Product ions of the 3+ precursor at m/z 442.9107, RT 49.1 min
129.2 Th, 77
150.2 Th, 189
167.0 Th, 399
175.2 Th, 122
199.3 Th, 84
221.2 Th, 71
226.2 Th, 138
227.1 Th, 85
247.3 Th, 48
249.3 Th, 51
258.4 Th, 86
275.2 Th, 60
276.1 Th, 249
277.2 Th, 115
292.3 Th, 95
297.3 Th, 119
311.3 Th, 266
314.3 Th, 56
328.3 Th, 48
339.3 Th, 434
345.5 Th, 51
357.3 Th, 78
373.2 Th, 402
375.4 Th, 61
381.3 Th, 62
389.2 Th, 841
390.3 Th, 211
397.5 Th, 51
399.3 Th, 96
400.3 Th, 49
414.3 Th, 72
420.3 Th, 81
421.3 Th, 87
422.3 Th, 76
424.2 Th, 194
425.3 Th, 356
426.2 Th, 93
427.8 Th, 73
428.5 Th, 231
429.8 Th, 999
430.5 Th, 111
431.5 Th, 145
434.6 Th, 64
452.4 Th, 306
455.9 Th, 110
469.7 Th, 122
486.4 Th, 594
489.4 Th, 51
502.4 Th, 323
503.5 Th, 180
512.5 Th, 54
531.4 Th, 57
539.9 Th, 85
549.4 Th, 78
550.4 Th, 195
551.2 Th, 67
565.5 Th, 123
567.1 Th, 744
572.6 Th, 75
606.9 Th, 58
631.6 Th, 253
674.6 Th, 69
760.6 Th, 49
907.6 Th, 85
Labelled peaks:
389.2	y3
567.1	y9 2+
167.0	a1
502.4	y4
276.1	y2
390.3	y3 isotope
175.2	y1
469.7	b7 2+
292.3	b2
907.6	y7
420.3	b3
549.4	b4-H2O
760.6	y6
Best candidate: [+57.0215]-HPKFEEILTR
Reliability: tentative
Not ruled out: H[+57.0215]PKFEEILTR, speculative
Too few site-determining ions to place the modification firmly.
Precursor neutral mass: 1325.710 Da

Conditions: The sample was prepared from Mus musculus. The sample: strain: C57BL/6J; material: soleus muscle; treatment: spaceflight. The sample was digested using trypsin. The data come from LTQ Orbitrap Elite. Expect fragment mass errors of up to 0.5 m/z.